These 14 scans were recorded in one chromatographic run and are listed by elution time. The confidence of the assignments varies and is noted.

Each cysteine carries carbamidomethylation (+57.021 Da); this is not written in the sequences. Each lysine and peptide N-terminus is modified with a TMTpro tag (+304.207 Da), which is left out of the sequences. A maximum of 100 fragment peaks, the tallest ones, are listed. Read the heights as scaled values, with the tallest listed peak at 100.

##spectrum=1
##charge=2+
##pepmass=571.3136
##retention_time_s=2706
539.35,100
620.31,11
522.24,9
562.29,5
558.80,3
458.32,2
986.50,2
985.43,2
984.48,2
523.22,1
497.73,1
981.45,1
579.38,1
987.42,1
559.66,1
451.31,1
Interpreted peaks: y4 at 522.24; b3 at 620.31; precursor-H2O(2+) at 562.29; y4 13C at 523.22
Leading candidate: TVDSLM[Oxidation]R
Match confidence: 0.60
Other contenders: anything else 0.40

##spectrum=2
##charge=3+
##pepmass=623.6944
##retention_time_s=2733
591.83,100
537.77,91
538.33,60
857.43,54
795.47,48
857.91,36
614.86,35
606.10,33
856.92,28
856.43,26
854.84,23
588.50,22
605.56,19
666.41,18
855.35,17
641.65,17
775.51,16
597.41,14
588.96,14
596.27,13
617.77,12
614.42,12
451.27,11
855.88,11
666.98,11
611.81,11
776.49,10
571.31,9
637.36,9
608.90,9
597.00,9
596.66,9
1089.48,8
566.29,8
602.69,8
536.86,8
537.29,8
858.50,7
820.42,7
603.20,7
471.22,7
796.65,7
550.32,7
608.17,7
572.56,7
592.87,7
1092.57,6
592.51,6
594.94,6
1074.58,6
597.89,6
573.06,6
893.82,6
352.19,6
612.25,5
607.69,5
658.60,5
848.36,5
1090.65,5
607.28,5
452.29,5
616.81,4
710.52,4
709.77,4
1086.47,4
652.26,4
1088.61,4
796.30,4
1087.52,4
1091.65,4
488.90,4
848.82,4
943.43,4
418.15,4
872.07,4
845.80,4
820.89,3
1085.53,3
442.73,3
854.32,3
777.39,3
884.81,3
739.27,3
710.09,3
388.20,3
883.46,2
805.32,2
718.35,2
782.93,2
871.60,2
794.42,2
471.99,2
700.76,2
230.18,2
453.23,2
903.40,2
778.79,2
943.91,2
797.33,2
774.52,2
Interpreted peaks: y1 at 451.27; y2 at 538.33; y3 at 637.36; y5 at 795.47; b7 at 1074.58; b7(2+) at 537.77; b8(2+) at 566.29; b10(2+) at 666.41; precursor-H2O(3+) at 617.77; y1 13C at 452.29; y5 13C at 796.30
Leading candidate: RIEQGADGTVSK
Match confidence: 0.99
Modifications: only the fixed ones
Protein: Cytochrome (KY5_6931, A0A291QJP6)
Taxon: Streptomyces formicae

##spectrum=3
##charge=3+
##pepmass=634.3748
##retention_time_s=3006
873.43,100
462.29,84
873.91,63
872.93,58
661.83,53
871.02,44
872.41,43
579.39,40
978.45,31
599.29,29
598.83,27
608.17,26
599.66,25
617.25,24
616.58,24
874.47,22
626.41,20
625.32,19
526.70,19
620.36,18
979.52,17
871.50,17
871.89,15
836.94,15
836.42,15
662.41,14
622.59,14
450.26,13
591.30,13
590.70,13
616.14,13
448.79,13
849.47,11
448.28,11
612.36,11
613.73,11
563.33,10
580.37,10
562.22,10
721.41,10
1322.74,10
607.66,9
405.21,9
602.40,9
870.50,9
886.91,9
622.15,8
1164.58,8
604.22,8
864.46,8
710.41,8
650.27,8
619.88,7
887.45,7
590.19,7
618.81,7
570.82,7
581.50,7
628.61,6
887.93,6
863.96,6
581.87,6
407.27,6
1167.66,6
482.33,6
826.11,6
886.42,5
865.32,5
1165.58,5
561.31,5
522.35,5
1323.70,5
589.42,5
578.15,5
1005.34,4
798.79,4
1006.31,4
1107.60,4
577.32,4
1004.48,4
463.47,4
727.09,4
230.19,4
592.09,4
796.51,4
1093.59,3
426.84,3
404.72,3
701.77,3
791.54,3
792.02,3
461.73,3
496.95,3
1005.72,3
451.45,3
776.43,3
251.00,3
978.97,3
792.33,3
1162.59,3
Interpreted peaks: y4 at 482.33; y5 at 579.39; y6 at 650.27; y7 at 721.41; y8 at 849.47; y9 at 978.45; y10 at 1093.59; y11 at 1164.58; b3(2+) at 462.29; b6(2+) at 626.41; b7 at 1322.74; b7(2+) at 661.83; b8(2+) at 710.41; b11(2+) at 863.96; y5-H2O at 561.31; b2-NH3 at 791.54; b5-H2O at 1162.59; y5 13C at 580.37; y11 13C at 1165.58; b7 13C at 1323.70
Leading candidate: KADEQAAPPPLR
Match confidence: 0.99
Modifications: only the fixed ones
Protein: UDP-galactose-lipid carrier transferase (KY5_6253c, A0A291QHT6)
Taxon: Streptomyces formicae

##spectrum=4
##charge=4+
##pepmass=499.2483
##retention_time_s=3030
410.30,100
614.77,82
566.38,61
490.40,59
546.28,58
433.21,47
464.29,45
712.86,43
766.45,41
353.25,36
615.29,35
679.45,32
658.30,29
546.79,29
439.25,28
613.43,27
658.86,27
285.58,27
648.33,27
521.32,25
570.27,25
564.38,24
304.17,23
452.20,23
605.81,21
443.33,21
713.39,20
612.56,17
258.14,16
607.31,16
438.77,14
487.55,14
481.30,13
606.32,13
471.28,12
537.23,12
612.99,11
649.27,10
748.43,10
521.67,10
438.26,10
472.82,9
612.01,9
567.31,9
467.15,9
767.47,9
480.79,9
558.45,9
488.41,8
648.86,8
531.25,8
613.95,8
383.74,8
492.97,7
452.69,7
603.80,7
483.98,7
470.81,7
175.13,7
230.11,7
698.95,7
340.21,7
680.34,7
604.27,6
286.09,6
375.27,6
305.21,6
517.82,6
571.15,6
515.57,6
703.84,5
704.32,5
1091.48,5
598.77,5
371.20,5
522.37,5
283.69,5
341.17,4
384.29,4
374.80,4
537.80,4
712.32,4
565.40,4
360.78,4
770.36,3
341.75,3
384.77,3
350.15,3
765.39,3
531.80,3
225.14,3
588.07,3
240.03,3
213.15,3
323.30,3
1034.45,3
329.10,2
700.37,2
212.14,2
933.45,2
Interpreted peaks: y1 at 175.13; y2 at 304.17; y3 at 433.21; y4 at 570.27; y5(2+) at 350.15; y6 at 770.36; y7 at 933.45; y7(2+) at 467.15; y8 at 1034.45; y8(2+) at 517.82; y9 at 1091.48; y9(2+) at 546.28; y10(2+) at 614.77; y10(3+) at 410.30; y11(2+) at 658.30; y11(3+) at 439.25; b2 at 566.38; b3 at 679.45; b4 at 766.45; b6(2+) at 480.79; b7(2+) at 531.25; b8(2+) at 612.99; b9(2+) at 648.33; b10(2+) at 712.86; y9-H2O(2+) at 537.23; y10-H2O(2+) at 605.81; b4-H2O at 748.43; b1 or b5(2+) at 452.20; b2 13C at 567.31; y4 13C at 571.15; b3 13C at 680.34; b4 13C at 767.47
Leading candidate: FNLSHGTYAEHEER
Match confidence: 0.99
Modifications: only the fixed ones

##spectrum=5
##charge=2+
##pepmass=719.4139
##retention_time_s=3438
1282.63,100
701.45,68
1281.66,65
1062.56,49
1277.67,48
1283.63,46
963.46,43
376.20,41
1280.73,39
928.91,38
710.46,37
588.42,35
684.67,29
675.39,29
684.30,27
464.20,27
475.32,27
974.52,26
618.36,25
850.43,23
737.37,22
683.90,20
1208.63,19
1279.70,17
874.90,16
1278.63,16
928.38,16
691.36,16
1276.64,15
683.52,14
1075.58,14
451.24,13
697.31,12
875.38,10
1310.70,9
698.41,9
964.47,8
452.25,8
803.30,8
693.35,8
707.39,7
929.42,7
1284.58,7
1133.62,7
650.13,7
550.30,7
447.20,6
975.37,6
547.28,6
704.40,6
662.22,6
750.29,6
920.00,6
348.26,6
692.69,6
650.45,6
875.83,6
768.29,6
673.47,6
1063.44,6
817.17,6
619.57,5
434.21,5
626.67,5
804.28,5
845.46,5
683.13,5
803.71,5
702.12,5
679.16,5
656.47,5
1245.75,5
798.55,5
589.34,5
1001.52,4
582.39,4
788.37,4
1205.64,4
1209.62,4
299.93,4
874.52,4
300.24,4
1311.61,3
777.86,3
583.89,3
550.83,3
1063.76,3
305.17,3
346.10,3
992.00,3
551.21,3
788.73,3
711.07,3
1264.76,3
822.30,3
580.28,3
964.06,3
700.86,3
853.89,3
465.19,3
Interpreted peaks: y4 at 464.20; y7 at 737.37; y8 at 850.43; y9 at 963.46; y10 at 1062.56; b1 at 376.20; b2 at 475.32; b3 at 588.42; b4 at 701.45; b6 at 845.46; b7 at 974.52; b8 at 1075.58; y3-NH3 at 346.10; b4-H2O at 683.52; b10-H2O at 1245.75; a1 at 348.26; a4 at 673.47; precursor-H2O(2+) at 710.46; y4 13C at 465.19; b3 13C at 589.34; b7 13C at 975.37; y10 13C at 1063.44
Leading candidate: AVLISGETSTR
Match confidence: 0.99
Modifications: only the fixed ones
Protein: PduO (KY5_4025c, A0A291QC52)
Taxon: Streptomyces formicae

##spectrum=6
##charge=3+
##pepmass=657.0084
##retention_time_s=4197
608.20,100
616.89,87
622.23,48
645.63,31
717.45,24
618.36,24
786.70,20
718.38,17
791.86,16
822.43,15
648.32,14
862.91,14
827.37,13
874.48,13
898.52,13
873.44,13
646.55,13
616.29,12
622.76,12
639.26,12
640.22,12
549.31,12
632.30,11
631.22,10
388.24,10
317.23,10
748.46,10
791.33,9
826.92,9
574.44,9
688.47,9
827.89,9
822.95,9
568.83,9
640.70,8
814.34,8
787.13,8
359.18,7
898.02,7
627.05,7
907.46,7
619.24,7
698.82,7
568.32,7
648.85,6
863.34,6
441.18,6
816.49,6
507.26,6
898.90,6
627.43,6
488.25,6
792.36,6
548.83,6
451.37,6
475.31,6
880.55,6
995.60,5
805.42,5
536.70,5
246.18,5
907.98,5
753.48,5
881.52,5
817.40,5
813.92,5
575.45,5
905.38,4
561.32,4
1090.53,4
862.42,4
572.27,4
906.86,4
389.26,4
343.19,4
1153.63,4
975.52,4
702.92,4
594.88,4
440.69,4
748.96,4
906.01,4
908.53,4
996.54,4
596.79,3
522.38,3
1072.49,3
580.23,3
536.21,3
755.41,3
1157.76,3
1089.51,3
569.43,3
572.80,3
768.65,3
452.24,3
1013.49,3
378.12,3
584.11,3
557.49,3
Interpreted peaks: y2 at 246.18; y3 at 317.23; y4 at 388.24; y5 at 574.44; y6 at 688.47; y7 at 816.49; y8 at 873.44; y10 at 1089.51; b3 at 618.36; b4 at 717.45; b5 at 880.55; b6 at 995.60; b8 at 1153.63; b11(2+) at 791.86; b12(2+) at 827.37; b13(2+) at 862.91; b9-H2O(2+) at 632.30; y5 13C at 575.45; b3 13C at 619.24; b6 13C at 996.54
Leading candidate: DVVVYDTGQNWAAAR
Match confidence: 0.90
Modifications: only the fixed ones
Protein: Thiosulfate sulfurtransferase, rhodanese (KY5_5983, A0A291QH16)
Taxon: Streptomyces formicae

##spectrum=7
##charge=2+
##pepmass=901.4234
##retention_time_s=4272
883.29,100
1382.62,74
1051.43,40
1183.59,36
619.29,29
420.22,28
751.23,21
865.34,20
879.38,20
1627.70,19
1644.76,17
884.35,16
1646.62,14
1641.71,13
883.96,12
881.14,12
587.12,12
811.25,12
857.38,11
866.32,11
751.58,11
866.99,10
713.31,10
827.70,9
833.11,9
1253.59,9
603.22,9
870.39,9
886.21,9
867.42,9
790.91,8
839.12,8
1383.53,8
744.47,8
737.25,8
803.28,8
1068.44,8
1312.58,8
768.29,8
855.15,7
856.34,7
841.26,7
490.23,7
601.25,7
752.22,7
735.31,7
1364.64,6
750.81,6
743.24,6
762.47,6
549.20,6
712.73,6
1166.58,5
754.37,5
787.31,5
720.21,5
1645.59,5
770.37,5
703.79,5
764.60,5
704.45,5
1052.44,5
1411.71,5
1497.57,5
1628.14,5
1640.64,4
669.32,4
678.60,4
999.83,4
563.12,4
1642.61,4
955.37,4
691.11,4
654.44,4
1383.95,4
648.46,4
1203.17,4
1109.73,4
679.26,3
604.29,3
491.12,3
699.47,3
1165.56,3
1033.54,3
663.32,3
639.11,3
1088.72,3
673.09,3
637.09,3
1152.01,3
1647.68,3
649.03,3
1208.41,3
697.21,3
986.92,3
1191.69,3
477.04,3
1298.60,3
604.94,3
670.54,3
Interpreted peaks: y4 at 490.23; y5 at 619.29; y9 at 1051.43; y10 at 1166.58; y11 at 1253.59; y12 at 1382.62; b1 at 420.22; b2 at 549.20; b4 at 751.23; b6 at 955.37; b7 at 1068.44; b8 at 1183.59; b9 at 1312.58; b10 at 1411.71; b12 at 1627.70; y5-H2O at 601.25; y9-H2O at 1033.54; y12-H2O at 1364.64; b8-H2O at 1165.56; y9 13C at 1052.44; y12 13C at 1383.53
Leading candidate: DESDGFIDEVTDR
Match confidence: 0.99
Modifications: only the fixed ones
Protein: Threonine synthase (KY5_5473, A0A291QFK9)
Taxon: Streptomyces formicae

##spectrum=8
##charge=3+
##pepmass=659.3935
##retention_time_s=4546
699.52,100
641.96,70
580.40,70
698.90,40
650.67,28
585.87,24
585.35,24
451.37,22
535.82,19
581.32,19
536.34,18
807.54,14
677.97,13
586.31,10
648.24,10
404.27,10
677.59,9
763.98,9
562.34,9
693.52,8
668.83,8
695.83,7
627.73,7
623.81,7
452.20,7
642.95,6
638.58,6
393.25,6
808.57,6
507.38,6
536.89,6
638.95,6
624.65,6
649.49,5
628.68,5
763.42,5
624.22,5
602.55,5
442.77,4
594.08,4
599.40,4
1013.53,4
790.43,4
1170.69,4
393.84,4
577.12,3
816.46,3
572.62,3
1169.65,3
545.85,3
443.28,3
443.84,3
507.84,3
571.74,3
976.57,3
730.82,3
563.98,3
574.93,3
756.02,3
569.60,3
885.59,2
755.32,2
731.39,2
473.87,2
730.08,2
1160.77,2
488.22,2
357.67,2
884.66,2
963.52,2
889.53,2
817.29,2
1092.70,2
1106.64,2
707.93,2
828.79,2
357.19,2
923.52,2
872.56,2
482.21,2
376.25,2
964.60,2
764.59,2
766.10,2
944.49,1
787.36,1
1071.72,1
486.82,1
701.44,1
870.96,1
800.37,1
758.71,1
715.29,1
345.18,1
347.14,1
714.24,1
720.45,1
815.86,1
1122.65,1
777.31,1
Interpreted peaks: y1 at 451.37; y2 at 580.40; y3 at 693.52; y4 at 807.54; y7 at 1092.70; b6 at 884.66; b7(2+) at 507.38; b8(2+) at 535.82; b9 at 1169.65; b9(2+) at 585.35; b11(2+) at 698.90; b12(2+) at 763.42; y2-H2O at 562.34; b1 or y4(2+) at 404.27; y1 13C at 452.20; y2 13C at 581.32; y4 13C at 808.57
Leading candidate: VPVNAVEGVNIEK
Match confidence: 0.99
Modifications: only the fixed ones
Protein: Succinate--CoA ligase [ADP-forming] subunit beta (sucC, A0A291QEH8)
Taxon: Streptomyces formicae

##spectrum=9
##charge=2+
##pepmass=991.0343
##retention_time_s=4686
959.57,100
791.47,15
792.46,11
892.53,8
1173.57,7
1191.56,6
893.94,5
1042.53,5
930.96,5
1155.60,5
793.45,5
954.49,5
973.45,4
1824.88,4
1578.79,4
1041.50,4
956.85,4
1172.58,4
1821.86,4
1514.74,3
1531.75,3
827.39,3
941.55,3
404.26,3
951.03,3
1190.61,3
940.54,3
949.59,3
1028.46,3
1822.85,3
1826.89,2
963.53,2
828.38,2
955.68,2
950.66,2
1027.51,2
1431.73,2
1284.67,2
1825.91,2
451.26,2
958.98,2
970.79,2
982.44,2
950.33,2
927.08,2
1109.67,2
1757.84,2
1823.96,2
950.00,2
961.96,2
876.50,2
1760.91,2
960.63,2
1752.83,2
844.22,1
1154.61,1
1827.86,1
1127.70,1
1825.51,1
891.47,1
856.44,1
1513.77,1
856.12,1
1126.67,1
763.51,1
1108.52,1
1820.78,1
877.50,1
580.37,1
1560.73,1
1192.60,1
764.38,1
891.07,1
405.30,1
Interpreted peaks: y1 at 451.26; y2 at 580.37; y4 at 791.47; y5 at 954.49; y6 at 1041.50; b1 at 404.26; b4 at 827.39; b5 at 940.54; b6 at 1027.51; b7 at 1190.61; b7-H2O at 1172.58; b7-NH3 at 1173.57; b1 13C at 405.30; y5 13C at 955.68
Leading candidate: VM[Oxidation]FELSYPNEK
Match confidence: 0.90
Modifications: oxidation on M2
Protein: Large ribosomal subunit protein uL16 (rplP, A0A291QDE3)
Taxon: Streptomyces formicae

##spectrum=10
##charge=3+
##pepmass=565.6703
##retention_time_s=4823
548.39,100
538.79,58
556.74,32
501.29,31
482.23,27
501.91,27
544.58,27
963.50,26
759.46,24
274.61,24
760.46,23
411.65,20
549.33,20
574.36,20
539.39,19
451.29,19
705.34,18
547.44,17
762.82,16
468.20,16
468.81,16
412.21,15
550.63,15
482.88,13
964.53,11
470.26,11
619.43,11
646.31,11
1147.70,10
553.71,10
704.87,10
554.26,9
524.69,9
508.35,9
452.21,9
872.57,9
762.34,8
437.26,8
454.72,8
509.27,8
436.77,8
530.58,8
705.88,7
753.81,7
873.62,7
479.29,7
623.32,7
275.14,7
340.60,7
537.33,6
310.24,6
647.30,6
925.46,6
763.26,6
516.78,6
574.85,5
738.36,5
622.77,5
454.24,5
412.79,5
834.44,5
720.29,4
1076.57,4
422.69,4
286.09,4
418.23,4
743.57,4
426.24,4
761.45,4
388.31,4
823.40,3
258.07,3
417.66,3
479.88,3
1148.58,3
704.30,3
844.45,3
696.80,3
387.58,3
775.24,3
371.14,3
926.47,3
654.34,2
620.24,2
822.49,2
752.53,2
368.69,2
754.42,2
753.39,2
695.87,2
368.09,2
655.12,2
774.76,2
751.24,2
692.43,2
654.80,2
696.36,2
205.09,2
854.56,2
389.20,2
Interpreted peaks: y1 at 451.29; y2 at 548.39; y3 at 619.43; b1 at 418.23; b3 at 705.34; b4 at 834.44; b5 at 963.50; b5(2+) at 482.23; b6 at 1076.57; b6(2+) at 538.79; b7 at 1147.70; b7(2+) at 574.36; y2 13C at 549.33; y3 13C at 620.24; b5 13C at 964.53; b7 13C at 1148.58
Leading candidate: IWTEEIAPK
Match confidence: 0.99
Modifications: only the fixed ones

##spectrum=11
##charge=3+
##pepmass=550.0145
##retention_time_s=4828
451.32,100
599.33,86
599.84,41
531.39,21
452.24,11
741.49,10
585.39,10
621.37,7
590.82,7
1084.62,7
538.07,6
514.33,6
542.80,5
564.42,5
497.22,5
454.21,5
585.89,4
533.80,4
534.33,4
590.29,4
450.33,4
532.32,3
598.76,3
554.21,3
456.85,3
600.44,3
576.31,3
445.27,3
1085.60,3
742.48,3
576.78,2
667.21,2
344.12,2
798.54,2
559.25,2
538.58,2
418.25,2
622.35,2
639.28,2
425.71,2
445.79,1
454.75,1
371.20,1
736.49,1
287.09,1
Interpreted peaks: y1 at 451.32; y2 at 564.42; y3 at 621.37; y4 at 736.49; y6(2+) at 454.21; y8(2+) at 559.25; b1 at 418.25; b2 at 531.39; b4 at 741.49; b5 at 798.54; b6(2+) at 456.85; b8 at 1084.62; b8(2+) at 542.80; b9(2+) at 599.33; y6-H2O(2+) at 445.27; b8-H2O(2+) at 533.80; y1 13C at 452.24; b2 13C at 532.32; y3 13C at 622.35; b4 13C at 742.48; b8 13C at 1085.60
Leading candidate: IIPIGNDGIK
Match confidence: 0.99
Modifications: only the fixed ones
Protein: Cytochrome (KY5_7053c, A0A291QK38)
Taxon: Streptomyces formicae

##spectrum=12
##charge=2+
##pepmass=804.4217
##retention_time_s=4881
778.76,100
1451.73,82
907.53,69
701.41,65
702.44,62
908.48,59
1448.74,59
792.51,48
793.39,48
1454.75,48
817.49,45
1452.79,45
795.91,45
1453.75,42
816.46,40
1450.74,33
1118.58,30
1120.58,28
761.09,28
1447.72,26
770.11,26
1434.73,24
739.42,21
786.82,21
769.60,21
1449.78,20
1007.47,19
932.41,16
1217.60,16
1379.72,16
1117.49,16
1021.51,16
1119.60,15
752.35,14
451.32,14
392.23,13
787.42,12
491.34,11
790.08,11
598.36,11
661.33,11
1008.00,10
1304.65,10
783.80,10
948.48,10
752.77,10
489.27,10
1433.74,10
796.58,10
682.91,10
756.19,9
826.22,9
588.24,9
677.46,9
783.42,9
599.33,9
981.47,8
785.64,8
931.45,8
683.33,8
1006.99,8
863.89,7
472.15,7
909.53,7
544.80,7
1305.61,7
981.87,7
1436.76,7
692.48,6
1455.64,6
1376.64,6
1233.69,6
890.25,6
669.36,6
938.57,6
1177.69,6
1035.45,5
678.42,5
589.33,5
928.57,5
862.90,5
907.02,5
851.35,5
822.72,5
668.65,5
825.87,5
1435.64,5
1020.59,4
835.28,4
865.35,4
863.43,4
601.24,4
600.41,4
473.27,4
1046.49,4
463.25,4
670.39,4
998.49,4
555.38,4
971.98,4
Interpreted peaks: y4 at 489.27; y5 at 588.24; y6 at 701.41; y7 at 816.46; y8 at 931.45; y9 at 1117.49; b1 at 392.23; b2 at 491.34; b3 at 677.46; b4 at 792.51; b5 at 907.53; b6 at 1020.59; b9 at 1304.65; b10 at 1433.74; y6-H2O at 683.33; a2 at 463.25; b3 13C at 678.42; b9 13C at 1305.61
Leading candidate: SVWDDLVGQER
Match confidence: 0.99
Modifications: only the fixed ones
Protein: DNA polymerase III delta prime subunit (KY5_4368, A0A291QCZ8)
Taxon: Streptomyces formicae

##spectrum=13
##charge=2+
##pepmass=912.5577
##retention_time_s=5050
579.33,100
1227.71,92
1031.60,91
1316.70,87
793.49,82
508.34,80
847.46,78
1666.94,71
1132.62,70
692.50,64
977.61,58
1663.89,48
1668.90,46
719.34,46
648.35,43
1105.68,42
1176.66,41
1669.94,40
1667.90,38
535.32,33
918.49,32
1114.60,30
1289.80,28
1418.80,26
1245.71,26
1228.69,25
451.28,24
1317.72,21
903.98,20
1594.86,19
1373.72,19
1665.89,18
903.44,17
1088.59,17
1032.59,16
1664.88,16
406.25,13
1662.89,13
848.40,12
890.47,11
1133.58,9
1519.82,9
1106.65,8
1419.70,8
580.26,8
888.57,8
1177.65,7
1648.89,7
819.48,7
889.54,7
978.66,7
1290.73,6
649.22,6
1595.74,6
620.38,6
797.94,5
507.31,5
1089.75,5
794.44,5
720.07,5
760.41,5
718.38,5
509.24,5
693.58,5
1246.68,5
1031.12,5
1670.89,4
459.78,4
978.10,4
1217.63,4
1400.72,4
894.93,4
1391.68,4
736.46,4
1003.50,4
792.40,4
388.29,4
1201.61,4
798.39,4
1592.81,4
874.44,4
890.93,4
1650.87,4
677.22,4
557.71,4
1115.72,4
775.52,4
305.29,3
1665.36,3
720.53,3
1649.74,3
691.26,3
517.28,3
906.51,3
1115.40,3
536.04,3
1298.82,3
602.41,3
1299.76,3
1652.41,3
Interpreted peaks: y1 at 451.28; y2 at 508.34; y3 at 579.33; y4 at 692.50; y5 at 793.49; y6 at 906.51; y7 at 977.61; y8 at 1105.68; y9 at 1176.66; y10 at 1289.80; y11 at 1418.80; b1 at 406.25; b2 at 535.32; b3 at 648.35; b4 at 719.34; b5 at 847.46; b6 at 918.49; b7 at 1031.60; b8 at 1132.62; b9 at 1245.71; b10 at 1316.70; b11 at 1373.72; y5-H2O at 775.52; y6-H2O at 888.57; y8-NH3 at 1088.59; b2-H2O at 517.28; b8-H2O at 1114.60; b9-H2O at 1227.71; b10-H2O at 1298.82; a2 at 507.31; a3 at 620.38; a5 at 819.48; a6 at 890.47; precursor-H2O(2+) at 903.44; y2 13C at 509.24; y3 13C at 580.26; b3 13C at 649.22; y4 13C at 693.58; y5 13C at 794.44; b5 13C at 848.40; b7 13C at 1032.59; y8-NH3 13C at 1089.75; y8 13C at 1106.65; b8-H2O 13C at 1115.40; b8 13C at 1133.58; y9 13C at 1177.65; b9 13C at 1246.68; y10 13C at 1290.73; b10 13C at 1317.72; y11 13C at 1419.70
Leading candidate: TELAQALTIAGK
Match confidence: 0.99
Modifications: only the fixed ones
Protein: Polyribonucleotide nucleotidyltransferase (pnp, A0A291QHG1)
Taxon: Streptomyces formicae

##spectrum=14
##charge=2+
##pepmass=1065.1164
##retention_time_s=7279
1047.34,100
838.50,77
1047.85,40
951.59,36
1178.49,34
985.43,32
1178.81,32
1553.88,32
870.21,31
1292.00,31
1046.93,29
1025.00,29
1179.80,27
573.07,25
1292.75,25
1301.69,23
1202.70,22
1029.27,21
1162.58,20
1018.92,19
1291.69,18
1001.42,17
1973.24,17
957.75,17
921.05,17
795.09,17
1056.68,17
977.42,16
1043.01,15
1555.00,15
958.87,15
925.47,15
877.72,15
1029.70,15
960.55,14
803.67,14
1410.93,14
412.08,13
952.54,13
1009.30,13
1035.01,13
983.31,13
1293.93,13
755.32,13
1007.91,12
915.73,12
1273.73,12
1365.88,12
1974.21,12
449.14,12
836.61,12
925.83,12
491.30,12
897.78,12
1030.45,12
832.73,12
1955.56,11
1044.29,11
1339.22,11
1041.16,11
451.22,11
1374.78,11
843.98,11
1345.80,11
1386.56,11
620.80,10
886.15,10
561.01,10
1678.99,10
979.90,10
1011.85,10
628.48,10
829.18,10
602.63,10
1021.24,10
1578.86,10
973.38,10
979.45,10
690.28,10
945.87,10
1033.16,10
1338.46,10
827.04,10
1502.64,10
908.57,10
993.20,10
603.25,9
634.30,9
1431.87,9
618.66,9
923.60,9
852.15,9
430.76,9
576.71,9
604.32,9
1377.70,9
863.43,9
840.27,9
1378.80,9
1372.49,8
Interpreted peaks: y7 at 755.32; y9 at 925.47; y12 at 1178.49; y13 at 1292.00; y15 at 1553.88; b5 at 838.50; b6 at 951.59; b11 at 1374.78; b12 at 1431.87; y9-NH3 at 908.57; a6 at 923.60; b6 13C at 952.54; y15 13C at 1555.00
Leading candidate: GTLFDLPGVVAGALPELR
Match confidence: 0.99
Modifications: only the fixed ones
Protein: O-methyltransferase (KY5_6672c, A0A291QIR9)
Taxon: Streptomyces formicae

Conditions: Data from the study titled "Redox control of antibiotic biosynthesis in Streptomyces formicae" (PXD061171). Source organism: Streptomyces formicae. Sample conditions: material: whole-cell biomass; medium: SFM agar; time: 5 days growth. Digested with trypsin. MS instrument: Orbitrap Eclipse | fragmentation: CID. Fragment tolerance: 0.5 m/z.